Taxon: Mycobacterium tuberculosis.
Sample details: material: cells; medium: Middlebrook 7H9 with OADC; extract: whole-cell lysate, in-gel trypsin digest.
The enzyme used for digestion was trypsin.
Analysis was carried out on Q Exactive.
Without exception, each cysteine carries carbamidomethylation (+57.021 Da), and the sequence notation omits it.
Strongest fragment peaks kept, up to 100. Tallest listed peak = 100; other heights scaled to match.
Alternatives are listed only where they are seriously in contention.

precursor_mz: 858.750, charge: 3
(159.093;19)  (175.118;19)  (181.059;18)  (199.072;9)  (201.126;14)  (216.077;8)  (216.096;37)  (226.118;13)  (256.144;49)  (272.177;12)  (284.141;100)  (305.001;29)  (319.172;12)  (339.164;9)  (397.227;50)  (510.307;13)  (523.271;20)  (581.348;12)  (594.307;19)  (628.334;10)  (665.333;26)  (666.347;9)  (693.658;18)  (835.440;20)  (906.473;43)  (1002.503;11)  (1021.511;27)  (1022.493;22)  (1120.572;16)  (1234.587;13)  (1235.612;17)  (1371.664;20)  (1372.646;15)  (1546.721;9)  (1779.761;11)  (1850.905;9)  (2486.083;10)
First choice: SQPWILAYEDHNVDAGLAAGFSGR [0.90]
Modified residues: none | Elemental formula: C115H168N32O36 | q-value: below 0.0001 | Protein: Malate synthase G (glcB, P9WK17) | Protein positions: 485-508 | Species: Mycobacterium tuberculosis | Neutral mass: 2573.228 Da
Labelled peaks: 175.118: y1, 319.172: y3, 523.271: y5, 594.307: y6, 665.333: y7, 835.440: y9, 906.473: y10, 1021.511: y11, 1120.572: y12, 1371.664: y14, 216.096: b2, 1235.612: y23-NH3^2, 199.072: b2-NH3, 510.307: internal-PWIL, 159.093: imm(W)